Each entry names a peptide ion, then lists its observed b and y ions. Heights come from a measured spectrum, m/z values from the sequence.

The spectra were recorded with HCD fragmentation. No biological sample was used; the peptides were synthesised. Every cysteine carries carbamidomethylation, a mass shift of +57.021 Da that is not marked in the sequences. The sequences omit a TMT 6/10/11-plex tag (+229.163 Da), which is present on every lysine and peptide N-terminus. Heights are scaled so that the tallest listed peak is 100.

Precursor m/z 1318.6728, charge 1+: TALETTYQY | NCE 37
310.140 2 y_2
331.218 49 b_1
402.255 95 b_2
515.339 67 b_3
644.382 100 b_4
745.429 49 b_5
846.477 28 b_6
1009.540 6 b_7
1137.599 3 b_8

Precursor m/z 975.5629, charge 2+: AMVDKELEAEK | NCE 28
301.207 22 b_1
376.276 78 y_1
432.248 25 b_2
505.318 16 y_2
531.316 14 b_3
566.825 6 b_6++
576.355 35 y_3
623.367 3 b_7++
646.343 54 b_4
652.895 100 y_7++
687.889 11 b_8++
705.398 16 y_4
710.408 9 y_8++
723.407 6 b_9++
759.943 8 y_9++
787.929 12 b_10++
818.482 25 y_5
825.463 17 y_10++
947.525 15 y_6
1003.601 12 b_5
1132.644 28 b_6
1245.728 16 b_7
1304.783 39 y_7
1374.770 31 b_8
1419.810 17 y_8
1445.807 15 b_9
1518.878 9 y_9
1574.850 24 b_10
1649.918 10 y_10

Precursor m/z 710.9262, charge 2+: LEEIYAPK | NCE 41
343.254 22 b_1
376.276 22 y_1
472.297 32 b_2
473.328 100 y_2
544.366 21 y_3
601.339 77 b_3
707.429 13 y_4
714.424 42 b_4
820.513 5 y_5
877.487 34 b_5
948.524 17 b_6
949.556 7 y_6
1078.598 3 y_7

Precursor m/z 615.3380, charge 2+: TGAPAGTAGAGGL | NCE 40
132.102 24 y_1
189.123 18 y_2
246.145 11 y_3
317.182 2 y_4
331.218 6 b_1
374.203 2 y_5
388.239 16 b_2
459.276 100 b_3
556.329 6 b_4
627.366 36 b_5
684.388 45 b_6
785.435 21 b_7
856.473 8 b_8
913.494 11 b_9
984.531 2 b_10
1041.553 1 b_11
1098.574 1 b_12

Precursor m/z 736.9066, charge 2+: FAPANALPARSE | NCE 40
148.060 4 y_1
235.092 6 y_2
377.239 100 b_1
391.194 6 y_3
448.276 80 b_2
462.231 3 y_4
545.328 2 b_3
559.283 33 y_5
616.366 17 b_4
619.864 8 b_10++
663.380 2 b_11++
672.367 25 y_6
730.409 37 b_5
743.405 11 y_7
801.446 41 b_6
857.448 8 y_8
914.530 18 b_7
928.485 7 y_9
1025.537 52 y_10
1082.620 3 b_9
1096.575 28 y_11

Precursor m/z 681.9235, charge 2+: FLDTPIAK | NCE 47
376.276 36 y_1
377.239 73 b_1
447.313 48 y_2
490.323 22 b_2
560.397 7 y_3
605.350 100 b_3
657.450 41 y_4
706.397 16 b_4
758.497 10 y_5
803.450 6 b_5
916.534 3 b_6

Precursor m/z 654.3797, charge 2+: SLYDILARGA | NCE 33
147.076 4 y_2
303.178 4 y_3
317.202 20 b_1
374.215 3 y_4
430.286 18 b_2
487.299 6 y_5
581.345 49 b_8++
593.350 10 b_3
600.383 91 y_6
609.856 9 b_9++
708.377 100 b_4
715.410 7 y_7
821.461 37 b_5
878.473 15 y_8
934.545 19 b_6
991.557 10 y_9
1005.582 11 b_7

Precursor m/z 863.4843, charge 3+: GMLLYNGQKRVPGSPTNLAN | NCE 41
133.061 42 y_1
204.098 20 y_2
287.192 36 b_1
418.232 69 b_2
531.316 100 b_3
644.400 76 b_4
732.426 17 b_9++
807.464 23 b_5
810.476 14 b_10++
860.011 4 b_11++
921.507 13 b_6
937.048 5 b_13++
978.528 6 b_7
980.564 7 b_14++
1079.614 3 b_16++
1106.587 6 b_8
1136.635 18 b_17++

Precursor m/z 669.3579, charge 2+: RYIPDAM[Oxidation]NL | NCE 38
132.102 1 y_1
246.145 6 y_2
380.239 3 b_4++
386.271 6 b_1
393.180 1 y_3
437.753 100 b_5++
473.271 21 b_6++
546.789 13 b_7++
549.335 6 b_2
603.811 5 b_8++
662.419 10 b_3
676.297 2 y_6
874.498 21 b_5
945.536 11 b_6
1092.571 1 b_7

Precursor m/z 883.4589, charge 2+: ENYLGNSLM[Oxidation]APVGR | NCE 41
175.119 62 y_1
232.140 18 y_2
359.213 100 b_1
428.262 53 y_4
473.256 99 b_2
499.299 45 y_5
636.319 98 b_3
749.403 54 b_4
806.425 40 b_5
920.468 43 b_6
1007.500 43 b_7
1120.584 15 b_8

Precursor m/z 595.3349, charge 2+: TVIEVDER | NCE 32
175.119 14 y_1
304.162 100 y_2
331.218 6 b_1
430.286 8 b_2
518.257 4 y_4
543.370 8 b_3
647.299 1 y_5
672.413 15 b_4
760.384 3 y_6
771.481 5 b_5
859.452 4 y_7
886.508 61 b_6
1015.551 4 b_7

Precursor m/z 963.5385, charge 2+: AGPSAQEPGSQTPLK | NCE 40
301.207 52 b_1
358.229 44 b_2
376.276 84 y_1
455.282 5 b_3
489.360 12 y_2
542.314 34 b_4
586.413 100 y_3
613.351 36 b_5
687.460 18 y_4
741.409 41 b_6
815.519 3 y_5
870.452 38 b_7
902.551 4 y_6
959.572 3 y_7
967.505 2 b_8
1024.526 3 b_9
1056.625 20 y_8
1111.558 3 b_10
1185.668 2 y_9
1239.617 4 b_11
1340.664 1 b_12

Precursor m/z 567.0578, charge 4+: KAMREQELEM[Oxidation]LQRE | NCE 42
148.060 22 y_1
294.218 10 b_1++
304.162 19 y_2
315.874 16 b_4+++
329.736 19 b_2++
358.888 14 b_5+++
395.257 37 b_3++
401.574 21 b_6+++
432.220 37 y_3
444.588 79 b_7+++
482.283 53 b_8+++
525.297 100 b_9+++
537.828 59 b_5++
545.304 46 y_4
574.309 18 b_10+++
587.428 5 b_1
601.858 8 b_6++
666.379 43 b_7++
692.340 5 y_5
722.921 21 b_8++
787.442 41 b_9++
821.382 4 y_6
981.531 4 b_12++